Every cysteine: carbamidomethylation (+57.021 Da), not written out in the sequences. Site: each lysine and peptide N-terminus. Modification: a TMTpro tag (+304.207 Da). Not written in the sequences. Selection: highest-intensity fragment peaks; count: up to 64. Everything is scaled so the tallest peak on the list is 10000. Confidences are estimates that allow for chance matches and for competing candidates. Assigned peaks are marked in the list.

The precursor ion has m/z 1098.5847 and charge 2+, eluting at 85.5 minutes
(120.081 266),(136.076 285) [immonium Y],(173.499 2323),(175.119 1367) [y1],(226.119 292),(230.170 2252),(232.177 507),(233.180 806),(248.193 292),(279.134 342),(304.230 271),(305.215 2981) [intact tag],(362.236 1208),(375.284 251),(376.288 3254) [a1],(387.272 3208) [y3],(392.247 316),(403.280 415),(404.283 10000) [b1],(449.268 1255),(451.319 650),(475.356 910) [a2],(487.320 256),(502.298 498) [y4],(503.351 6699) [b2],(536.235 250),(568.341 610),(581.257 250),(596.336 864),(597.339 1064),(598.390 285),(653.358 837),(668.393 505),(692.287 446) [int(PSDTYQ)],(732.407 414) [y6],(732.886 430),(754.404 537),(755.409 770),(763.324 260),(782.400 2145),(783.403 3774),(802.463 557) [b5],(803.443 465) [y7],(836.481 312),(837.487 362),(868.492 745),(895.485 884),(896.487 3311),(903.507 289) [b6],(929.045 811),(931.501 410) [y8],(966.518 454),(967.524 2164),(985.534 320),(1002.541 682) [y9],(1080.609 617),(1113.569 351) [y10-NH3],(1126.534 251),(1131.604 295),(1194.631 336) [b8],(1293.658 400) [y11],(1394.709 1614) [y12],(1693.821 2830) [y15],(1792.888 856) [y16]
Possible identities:
1. VVPSDTYQAQAMVDIVR: near certain
Chemical formula: C90[13C]7H159N23[15N]2O30S
Bond coverage: 11 of 16
Organism: Rattus norvegicus
Measured neutral mass: 2195.155 Da
Order not shown by the fragments: P3-D5, Y7-Q8, M12-V13, I15-V16

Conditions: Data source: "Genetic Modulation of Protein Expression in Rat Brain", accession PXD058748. The origin of the sample is Rattus norvegicus. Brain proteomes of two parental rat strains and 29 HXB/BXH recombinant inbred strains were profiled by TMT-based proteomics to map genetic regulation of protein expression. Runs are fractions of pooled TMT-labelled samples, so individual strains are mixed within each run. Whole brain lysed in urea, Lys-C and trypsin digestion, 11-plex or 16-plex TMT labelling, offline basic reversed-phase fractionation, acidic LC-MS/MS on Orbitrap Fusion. The sample: material: whole brain. Cleaved with trypsin. Instrument = Orbitrap Fusion; fragmentation = HCD.